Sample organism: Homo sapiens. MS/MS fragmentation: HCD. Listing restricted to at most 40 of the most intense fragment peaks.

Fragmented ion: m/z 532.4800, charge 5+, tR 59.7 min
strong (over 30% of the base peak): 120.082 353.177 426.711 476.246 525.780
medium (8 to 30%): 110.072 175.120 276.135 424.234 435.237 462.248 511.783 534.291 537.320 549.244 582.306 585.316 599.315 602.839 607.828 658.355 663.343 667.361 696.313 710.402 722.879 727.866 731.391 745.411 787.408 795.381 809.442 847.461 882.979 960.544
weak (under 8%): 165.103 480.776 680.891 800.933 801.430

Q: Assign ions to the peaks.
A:
110.072,imm. H
120.082,imm. F
175.120,y1
276.135,int(FQ)
353.177,b5(2+)
424.234,y6(2+)
426.711,b6(2+)
435.237,y3
476.246,b7(2+)
480.776,y7(2+)
525.780,b8(2+)
537.320,y8(2+)
549.244,int(RYND)
582.306,y4
599.315,b9(2+)
602.839,y9(2+)
658.355,y10-H2O(2+)
663.343,b10(2+)
667.361,y10(2+)
710.402,y5
722.879,y11-NH3(2+)
727.866,b11(2+)
731.391,y11(2+)
847.461,y6
960.544,y7

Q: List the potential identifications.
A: RRYNDFVVFQEMLLHKFPYR, probability 90%

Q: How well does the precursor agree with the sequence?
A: Computed m/z 532.4811, giving -2.0 ppm error.

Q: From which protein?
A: Sorting nexin-8 (SNX8, Q9Y5X2), residues 108 to 127.